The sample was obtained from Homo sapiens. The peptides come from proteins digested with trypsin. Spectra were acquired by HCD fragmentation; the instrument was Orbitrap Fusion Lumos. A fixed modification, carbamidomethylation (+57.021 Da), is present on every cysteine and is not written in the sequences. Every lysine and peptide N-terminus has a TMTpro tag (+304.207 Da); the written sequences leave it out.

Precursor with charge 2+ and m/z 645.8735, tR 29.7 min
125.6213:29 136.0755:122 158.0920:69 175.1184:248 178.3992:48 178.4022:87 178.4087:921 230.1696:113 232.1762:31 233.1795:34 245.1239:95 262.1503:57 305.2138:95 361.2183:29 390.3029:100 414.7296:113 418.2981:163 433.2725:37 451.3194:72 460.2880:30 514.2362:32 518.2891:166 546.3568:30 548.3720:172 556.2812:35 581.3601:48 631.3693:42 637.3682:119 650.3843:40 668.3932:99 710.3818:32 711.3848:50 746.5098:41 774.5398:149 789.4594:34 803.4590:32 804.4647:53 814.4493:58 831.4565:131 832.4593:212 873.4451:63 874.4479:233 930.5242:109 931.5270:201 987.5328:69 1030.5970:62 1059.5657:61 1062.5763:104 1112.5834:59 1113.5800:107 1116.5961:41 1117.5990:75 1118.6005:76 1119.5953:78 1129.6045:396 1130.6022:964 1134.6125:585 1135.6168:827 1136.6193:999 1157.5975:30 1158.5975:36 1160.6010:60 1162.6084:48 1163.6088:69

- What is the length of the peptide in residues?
  A total of 8 residues.

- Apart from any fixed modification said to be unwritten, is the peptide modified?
  Modifications to report: none.

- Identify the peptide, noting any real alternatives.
  - IYSYVVSR (very high)

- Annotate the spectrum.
  136.08 [immonium Y] | 158.09 [y1-NH3] | 175.12 [y1] | 245.12 [y2-NH3] | 262.15 [y2] | 305.21 [whole tag] | 361.22 [y3] | 390.30 [a1] | 418.30 [b1] | 460.29 [y4] | 581.36 [b2] | 650.38 [b3-H2O] | 668.39 [b3] | 710.38 [y6] | 803.46 [a4] | 831.46 [b4] | 873.45 [y7] | 930.52 [b5]

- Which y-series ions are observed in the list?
  y1, y2, y3, y4, y6 and y7.

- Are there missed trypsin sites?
  It has none.

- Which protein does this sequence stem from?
  FAS-associated factor 2 (FAF2, Q96CS3), residues 78 to 85.

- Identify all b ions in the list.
  b1, b2, b3, b4 and b5.